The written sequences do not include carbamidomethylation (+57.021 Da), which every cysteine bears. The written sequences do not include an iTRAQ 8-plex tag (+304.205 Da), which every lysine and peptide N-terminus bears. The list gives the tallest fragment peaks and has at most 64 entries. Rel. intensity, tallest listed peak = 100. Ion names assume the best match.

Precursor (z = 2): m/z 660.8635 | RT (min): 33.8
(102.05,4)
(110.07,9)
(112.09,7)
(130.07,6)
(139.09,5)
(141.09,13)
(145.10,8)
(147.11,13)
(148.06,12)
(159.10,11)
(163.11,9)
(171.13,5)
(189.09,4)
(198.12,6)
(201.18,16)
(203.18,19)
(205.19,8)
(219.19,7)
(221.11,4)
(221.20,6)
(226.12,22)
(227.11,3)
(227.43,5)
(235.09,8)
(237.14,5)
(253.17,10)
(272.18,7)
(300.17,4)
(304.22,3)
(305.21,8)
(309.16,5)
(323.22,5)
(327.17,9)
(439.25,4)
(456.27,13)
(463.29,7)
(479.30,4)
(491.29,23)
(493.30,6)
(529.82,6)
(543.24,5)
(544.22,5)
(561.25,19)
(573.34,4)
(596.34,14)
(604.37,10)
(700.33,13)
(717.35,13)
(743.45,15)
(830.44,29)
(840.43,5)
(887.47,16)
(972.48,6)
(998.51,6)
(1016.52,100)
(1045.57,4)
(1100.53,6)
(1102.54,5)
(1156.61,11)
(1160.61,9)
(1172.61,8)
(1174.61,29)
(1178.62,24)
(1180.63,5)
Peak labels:
m/z 148.06: y(1) +E
m/z 235.09: y(2) +S
m/z 561.25: y(5) +PQT
m/z 717.35: y(6) +R
m/z 830.44: y(7) +I
m/z 491.29: b(1) +W
m/z 604.37: b(2) +I
m/z 493.30: b(5)(2+) +RPQ
m/z 543.24: y(5)-H2O
m/z 544.22: y(5)-NH3
m/z 700.33: y(6)-NH3
m/z 743.45: b(3)-NH3
m/z 463.29: a(1)
m/z 309.16: PQT-H2O internal
m/z 327.17: PQT internal
m/z 102.05: immonium E
m/z 112.09: immonium R-NH3
m/z 305.21: cleaved tag
Hits:
* WIRPQTSE [secure]
Formula: C52[13C]7H93N16[15N]O17
Calculated mass: 1319.7141 Da
Precursor mass error: -1.2 ppm
Intensity explained: 29%
Bonds covered: 6 of 7
Neutral mass: 1319.712 Da

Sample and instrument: The specimen is from Capra hircus. Sample conditions: strain: Anhui white goat; material: ovary; itraq mix: prepubertal and pubertal ovaries. Proteins were proteolysed with trypsin. Instrument: Q Exactive HF.